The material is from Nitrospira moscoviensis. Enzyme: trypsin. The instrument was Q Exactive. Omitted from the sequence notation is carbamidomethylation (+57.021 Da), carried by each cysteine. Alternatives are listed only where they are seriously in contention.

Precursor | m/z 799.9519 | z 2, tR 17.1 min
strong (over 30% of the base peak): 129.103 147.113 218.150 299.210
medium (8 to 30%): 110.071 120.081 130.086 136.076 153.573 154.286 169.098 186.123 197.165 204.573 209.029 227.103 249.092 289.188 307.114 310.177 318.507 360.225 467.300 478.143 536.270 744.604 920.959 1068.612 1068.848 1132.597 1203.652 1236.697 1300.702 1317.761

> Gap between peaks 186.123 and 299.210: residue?
Peak-to-peak difference 113.087; matches leucine or isoleucine (L/I), residue mass 113.084.

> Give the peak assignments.
147.113 is y1 +K | 218.150 is y2 +A | 289.188 is y3 +A | 360.225 is y4 +A | 1132.597 is y11 | 1203.652 is y12 +A | 1300.702 is y13 +P | 186.123 is b2 +KG | 299.210 is b3 +L | 467.300 is b5 +PA | 129.103 is y1-H2O | 130.086 is y1-NH3 | 1068.612 is y11-CH4SO | 1236.697 is y13-CH4SO | 169.098 is b2-NH3 | 1317.761 is b14-CH4SO

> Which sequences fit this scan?
KGLPAPM[Oxidation]NTVLTAAAK, probability 99%